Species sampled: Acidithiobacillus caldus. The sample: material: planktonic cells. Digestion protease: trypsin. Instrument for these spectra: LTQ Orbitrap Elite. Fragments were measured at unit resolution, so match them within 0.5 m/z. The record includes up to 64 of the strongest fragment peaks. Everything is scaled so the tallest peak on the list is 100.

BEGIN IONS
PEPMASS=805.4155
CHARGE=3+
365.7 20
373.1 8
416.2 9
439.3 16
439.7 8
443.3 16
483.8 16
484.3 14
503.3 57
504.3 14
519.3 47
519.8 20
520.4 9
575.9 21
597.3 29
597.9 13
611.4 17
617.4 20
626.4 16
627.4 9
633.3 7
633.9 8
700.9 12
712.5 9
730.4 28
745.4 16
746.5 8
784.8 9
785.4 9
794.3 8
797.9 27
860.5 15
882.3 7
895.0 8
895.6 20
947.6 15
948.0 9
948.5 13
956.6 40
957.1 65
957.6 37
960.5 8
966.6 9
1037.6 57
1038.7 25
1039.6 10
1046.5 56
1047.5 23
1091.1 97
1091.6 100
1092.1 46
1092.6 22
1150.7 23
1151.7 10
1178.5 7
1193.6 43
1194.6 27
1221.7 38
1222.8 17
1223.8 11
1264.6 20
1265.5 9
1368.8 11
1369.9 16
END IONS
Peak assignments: 503.3 is y5; 617.4 is y6 +N; 745.4 is y7 +K; 860.5 is y8 +D; 1046.5 is y10 +GE; 1193.6 is y11 +F; 1264.6 is y12 +A; 895.0 is y18++; 626.4 is b5; 895.6 is b8 +PTA; 966.6 is b9 +A; 1037.6 is b10 +A; 519.3 is b10++; 1150.7 is b11 +L; 575.9 is b11++; 1221.7 is b12 +A; 611.4 is b12++; 1368.8 is b13 +F; 956.6 is b18++; 1091.1 is b21++ +PGD; 947.6 is b18-H2O++; 483.8 is b9++ or y14+++; 597.3 is y11++ or y18+++; 504.3 is y5 isotope; 746.5 is y7 isotope; 1038.7 is b10 isotope; 1047.5 is y10 isotope; 1151.7 is b11 isotope; 1194.6 is y11 isotope; 1222.8 is b12 isotope; 1265.5 is y12 isotope
Candidate peptides:
  RIINEPTAAALAFGEDKNPGDSK (confidence 99%)
Modified residues: none; Formula: C104H168N30O36; Monoisotopic mass: 2413.2238 Da; Taxon: Acidithiobacillus caldus; Measured neutral mass: 2413.225 Da; Order not shown by the fragments: R1-E5, P6-A8, G14-E15, P19-D21, S22-K23